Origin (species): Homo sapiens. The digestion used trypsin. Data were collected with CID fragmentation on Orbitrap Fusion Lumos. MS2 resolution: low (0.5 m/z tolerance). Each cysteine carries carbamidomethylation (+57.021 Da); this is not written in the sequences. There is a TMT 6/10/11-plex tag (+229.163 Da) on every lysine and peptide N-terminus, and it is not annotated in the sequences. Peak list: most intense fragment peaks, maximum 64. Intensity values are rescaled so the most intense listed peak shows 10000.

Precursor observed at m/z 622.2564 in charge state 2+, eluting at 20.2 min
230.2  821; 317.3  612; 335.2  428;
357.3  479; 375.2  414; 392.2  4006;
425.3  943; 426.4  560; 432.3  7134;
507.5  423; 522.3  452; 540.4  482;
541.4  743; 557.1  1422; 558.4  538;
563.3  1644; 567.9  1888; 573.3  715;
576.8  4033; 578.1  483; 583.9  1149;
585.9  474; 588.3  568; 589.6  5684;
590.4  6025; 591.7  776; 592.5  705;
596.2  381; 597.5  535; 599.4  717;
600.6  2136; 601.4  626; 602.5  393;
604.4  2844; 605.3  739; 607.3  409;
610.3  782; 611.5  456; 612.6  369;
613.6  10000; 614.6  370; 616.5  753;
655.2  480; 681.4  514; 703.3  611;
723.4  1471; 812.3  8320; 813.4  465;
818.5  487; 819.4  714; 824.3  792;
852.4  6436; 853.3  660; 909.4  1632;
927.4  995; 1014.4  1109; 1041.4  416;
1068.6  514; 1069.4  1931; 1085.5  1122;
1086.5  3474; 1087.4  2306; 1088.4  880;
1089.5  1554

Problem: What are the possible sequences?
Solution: SDMCEGCR
Probability correct: 99%

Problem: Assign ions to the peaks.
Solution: 317.3 is b1+; 335.2 is y2+; 375.2 is y3-NH3+; 392.2 is y3+; 432.3 is b2+; 563.3 is b3+; 613.6 is precursor-H2O++; 723.4 is b4+; 812.3 is y6+; 813.4 is y6+ isotope; 824.3 is a5+; 852.4 is b5+; 853.3 is b5+ isotope; 909.4 is b6+; 927.4 is y7+; 1041.4 is a7+; 1069.4 is b7+

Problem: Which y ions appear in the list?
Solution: y2, y3, y6 and y7.

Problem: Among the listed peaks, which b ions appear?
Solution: b1, b2, b3, b4, b5, b6 and b7.

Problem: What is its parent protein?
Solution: Folliculin (FLCN, Q8NFG4), residues 79 to 86.